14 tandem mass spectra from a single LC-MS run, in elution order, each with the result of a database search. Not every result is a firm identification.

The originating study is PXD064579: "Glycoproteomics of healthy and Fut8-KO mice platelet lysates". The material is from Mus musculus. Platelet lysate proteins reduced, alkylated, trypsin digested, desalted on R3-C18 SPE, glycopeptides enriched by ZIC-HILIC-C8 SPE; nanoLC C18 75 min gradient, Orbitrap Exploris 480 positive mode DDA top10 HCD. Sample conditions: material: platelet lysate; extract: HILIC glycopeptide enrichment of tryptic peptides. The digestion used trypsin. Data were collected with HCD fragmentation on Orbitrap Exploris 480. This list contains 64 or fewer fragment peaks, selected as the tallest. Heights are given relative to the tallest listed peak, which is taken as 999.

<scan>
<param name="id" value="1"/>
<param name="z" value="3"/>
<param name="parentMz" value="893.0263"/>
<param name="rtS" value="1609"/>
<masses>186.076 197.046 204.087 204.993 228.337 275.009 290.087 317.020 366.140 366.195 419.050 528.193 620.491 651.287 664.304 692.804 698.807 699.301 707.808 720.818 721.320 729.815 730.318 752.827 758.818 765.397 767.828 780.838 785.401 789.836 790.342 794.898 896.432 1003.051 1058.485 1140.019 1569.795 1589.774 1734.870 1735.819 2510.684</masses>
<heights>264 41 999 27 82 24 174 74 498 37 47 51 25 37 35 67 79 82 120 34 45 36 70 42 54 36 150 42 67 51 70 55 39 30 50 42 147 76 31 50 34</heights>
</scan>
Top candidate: unknown
Observed mass: 2676.057 Da

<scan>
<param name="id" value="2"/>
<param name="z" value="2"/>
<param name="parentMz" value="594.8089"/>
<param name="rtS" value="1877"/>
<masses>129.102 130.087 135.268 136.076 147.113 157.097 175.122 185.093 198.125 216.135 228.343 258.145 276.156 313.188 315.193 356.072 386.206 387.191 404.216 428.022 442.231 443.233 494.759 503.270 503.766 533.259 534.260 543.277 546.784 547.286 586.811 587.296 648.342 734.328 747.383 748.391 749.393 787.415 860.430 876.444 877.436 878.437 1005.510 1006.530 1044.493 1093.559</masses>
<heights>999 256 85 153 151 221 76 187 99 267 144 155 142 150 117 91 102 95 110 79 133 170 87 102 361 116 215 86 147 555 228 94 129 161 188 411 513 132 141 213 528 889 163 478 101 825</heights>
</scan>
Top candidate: KQWRGEQEK
Match probability: 0.85
Other possibilities: something else (prob. 0.15)
Modified residues: none
Molecular formula: C51H81N17O16
Calculated mass: 1187.6047 Da
Error: -1.2 ppm
Explained intensity: 20%
From protein: Protein WWC2 (Wwc2, Q6NXJ0)
Observed mass: 1187.603 Da
Fragment matches:
  129.102 y1-H2O
  130.087 y1-NH3
  147.113 y1
  258.145 y2-H2O
  276.156 y2
  386.206 y3-H2O
  387.191 y3-NH3
  404.216 y3
  533.259 y4

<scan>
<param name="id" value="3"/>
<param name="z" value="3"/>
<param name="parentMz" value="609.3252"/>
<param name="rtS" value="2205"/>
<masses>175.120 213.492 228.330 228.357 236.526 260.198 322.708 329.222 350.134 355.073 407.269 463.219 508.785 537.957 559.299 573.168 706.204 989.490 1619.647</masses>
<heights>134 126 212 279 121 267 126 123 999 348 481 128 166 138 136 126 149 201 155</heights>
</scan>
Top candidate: no peptide assigned
Observed mass: 1824.954 Da

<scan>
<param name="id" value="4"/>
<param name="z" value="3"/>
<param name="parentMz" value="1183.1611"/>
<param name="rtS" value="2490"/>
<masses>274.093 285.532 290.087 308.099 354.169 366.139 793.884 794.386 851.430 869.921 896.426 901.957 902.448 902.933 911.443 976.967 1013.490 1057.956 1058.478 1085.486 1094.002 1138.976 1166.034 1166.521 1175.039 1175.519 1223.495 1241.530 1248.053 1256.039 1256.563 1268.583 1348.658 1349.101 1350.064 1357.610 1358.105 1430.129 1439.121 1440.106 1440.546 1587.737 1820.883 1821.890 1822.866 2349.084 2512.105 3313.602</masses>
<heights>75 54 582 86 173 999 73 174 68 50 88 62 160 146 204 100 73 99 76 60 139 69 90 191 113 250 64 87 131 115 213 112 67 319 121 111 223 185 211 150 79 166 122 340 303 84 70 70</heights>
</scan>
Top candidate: unidentified
Observed mass: 3546.461 Da

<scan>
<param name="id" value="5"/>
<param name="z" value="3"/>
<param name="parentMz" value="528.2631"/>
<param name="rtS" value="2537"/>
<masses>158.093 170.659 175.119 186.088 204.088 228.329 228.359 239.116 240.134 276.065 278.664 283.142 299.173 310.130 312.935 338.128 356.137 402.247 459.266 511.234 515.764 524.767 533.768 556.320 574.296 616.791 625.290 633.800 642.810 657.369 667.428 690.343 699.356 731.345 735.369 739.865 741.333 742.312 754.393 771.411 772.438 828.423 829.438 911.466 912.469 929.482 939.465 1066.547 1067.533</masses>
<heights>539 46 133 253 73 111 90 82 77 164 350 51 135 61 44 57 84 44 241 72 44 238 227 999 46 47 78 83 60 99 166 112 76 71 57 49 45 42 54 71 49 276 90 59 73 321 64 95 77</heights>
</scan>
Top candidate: NALWHTGNTEGQVR
Match probability: 0.65
Other possibilities: something else (prob. 0.35)
Observed mass: 1581.767 Da
Fragment matches:
  158.093 a2
  175.119 y1
  186.088 b2
  299.173 b3
  402.247 y3
  459.266 y4
  633.800 y11-H2O^2+
  642.810 y11^2+
  690.343 y12-H2O^2+
  699.356 y12^2+

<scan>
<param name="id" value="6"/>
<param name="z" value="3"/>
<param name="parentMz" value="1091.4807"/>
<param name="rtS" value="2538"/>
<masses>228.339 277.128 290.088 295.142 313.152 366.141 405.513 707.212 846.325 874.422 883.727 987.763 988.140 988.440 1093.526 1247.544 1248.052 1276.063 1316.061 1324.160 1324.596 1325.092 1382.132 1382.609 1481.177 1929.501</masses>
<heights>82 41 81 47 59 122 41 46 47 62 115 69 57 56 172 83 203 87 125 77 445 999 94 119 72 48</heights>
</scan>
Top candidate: none found
Observed mass: 3271.420 Da

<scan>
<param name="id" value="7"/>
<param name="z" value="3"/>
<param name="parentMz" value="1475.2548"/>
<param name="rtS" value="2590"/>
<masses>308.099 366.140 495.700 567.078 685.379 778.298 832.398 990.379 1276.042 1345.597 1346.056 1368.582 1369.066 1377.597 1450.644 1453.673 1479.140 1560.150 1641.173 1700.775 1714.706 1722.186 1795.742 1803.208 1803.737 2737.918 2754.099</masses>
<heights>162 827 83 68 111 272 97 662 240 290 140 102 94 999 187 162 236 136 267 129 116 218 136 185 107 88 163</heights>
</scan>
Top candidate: no reliable match
Observed mass: 4422.743 Da

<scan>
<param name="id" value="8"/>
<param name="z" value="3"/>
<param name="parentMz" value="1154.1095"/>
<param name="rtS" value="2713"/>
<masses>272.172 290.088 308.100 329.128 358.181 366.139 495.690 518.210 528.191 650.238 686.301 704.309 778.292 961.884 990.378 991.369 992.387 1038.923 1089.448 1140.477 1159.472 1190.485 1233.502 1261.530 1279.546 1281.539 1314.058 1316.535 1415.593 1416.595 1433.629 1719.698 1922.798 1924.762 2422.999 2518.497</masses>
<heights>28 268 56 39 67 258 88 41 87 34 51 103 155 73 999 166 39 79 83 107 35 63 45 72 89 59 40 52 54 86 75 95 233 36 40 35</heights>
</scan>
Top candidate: unassigned
Observed mass: 3459.307 Da

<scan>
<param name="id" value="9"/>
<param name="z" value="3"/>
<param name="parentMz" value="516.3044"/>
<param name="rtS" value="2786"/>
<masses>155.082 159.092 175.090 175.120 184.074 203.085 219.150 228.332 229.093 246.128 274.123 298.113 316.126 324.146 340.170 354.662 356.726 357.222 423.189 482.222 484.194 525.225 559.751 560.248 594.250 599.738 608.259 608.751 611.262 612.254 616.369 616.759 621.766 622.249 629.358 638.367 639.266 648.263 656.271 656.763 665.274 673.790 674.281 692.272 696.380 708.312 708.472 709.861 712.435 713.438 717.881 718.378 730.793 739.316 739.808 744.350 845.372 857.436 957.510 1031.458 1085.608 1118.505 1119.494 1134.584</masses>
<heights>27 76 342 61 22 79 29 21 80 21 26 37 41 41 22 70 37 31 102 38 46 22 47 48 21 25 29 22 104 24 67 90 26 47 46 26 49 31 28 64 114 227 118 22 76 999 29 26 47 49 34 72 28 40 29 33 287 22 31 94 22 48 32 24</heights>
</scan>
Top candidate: no reliable match
Observed mass: 1545.891 Da

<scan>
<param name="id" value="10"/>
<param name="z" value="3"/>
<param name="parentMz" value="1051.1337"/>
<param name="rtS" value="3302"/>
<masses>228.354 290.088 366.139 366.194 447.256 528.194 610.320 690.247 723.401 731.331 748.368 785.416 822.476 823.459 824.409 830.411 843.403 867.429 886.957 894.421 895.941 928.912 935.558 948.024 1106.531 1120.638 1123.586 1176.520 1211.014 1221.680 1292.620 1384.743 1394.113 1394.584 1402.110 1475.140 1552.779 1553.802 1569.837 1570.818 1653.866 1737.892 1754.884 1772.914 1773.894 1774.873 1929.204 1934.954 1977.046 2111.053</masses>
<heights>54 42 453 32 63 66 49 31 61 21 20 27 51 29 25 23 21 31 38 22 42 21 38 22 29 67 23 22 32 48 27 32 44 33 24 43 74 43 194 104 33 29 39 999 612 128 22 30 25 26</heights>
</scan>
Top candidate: no peptide assigned
Observed mass: 3150.379 Da

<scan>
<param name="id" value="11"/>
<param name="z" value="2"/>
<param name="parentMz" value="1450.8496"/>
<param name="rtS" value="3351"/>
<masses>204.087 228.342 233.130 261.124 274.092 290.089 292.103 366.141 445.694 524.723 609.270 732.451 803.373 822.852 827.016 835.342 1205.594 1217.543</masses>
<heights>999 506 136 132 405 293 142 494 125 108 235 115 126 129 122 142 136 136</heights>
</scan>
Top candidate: no peptide assigned
Observed mass: 2899.685 Da

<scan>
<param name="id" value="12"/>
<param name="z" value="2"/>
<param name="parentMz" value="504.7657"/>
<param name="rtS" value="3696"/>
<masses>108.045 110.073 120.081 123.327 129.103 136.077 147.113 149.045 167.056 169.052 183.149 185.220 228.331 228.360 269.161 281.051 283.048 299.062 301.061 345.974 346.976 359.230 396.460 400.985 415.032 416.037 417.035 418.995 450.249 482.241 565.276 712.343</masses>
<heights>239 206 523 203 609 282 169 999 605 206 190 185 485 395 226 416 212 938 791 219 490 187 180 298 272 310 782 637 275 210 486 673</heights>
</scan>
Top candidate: unassigned
Observed mass: 1007.517 Da

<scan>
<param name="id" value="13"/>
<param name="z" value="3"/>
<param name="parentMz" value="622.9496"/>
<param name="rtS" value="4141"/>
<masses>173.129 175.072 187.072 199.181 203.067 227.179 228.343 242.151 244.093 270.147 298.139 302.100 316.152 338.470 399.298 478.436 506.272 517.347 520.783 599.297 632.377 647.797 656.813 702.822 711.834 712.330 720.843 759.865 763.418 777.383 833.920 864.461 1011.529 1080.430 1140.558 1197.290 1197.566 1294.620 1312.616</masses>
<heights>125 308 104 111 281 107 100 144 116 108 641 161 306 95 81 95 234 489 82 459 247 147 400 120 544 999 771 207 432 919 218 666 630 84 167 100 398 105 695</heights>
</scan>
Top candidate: not identified
Observed mass: 1865.827 Da
Part of the spectrum fits: DSLLQDGEFTMDLRTK (3+, m/z 623.64): b2 203.067, b3 316.152, y4 517.347, y5 632.377, y6 763.418, y7 864.461, y8 1011.529, y11 1312.616

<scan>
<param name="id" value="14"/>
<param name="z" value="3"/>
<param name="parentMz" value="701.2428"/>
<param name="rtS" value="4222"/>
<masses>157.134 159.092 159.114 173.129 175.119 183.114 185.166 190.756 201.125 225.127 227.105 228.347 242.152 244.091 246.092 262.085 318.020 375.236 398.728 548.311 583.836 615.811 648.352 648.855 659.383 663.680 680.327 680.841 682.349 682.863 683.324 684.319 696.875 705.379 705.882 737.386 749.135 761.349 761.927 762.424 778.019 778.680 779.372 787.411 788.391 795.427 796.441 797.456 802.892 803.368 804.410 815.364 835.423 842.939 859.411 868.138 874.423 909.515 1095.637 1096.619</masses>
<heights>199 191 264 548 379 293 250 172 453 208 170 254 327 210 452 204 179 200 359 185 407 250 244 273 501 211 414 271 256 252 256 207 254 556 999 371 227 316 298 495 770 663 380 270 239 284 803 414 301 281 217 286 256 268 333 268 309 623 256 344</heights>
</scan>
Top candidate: unidentified
Observed mass: 2100.707 Da